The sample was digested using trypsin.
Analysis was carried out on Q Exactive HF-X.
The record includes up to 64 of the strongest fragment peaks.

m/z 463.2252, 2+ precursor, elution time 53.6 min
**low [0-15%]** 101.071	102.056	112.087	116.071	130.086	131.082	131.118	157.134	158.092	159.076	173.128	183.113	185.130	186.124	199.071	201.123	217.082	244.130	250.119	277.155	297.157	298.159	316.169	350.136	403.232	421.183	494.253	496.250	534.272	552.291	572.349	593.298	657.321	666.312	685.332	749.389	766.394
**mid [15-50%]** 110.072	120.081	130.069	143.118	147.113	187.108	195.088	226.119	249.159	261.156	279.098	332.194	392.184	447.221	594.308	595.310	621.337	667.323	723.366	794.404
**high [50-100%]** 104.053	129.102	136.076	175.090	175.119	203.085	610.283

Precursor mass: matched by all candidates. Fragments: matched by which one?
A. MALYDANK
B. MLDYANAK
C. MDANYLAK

The answer is A. b and y ion matches: 9 for A, 4 for B and 2 for C.

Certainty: 99%
Ion assignments: 175.090 a2, 129.102 y1-H2O, 104.053 Imm-M, 136.076 Imm-Y, 203.085 b2, 610.283 y5, 723.366 y6, 794.404 y7, 332.194 y3, 447.221 y4, 261.156 y2, 147.113 y1, 249.159 LY-CO internal, 279.098 YD internal, 392.184 LYD internal, 244.130 y2-NH3, 130.086 y1-NH3, 157.134 AL-CO internal, 350.136 YDA internal, 316.169 b3, 277.155 LY internal, 185.130 AL internal, 298.159 b3-H2O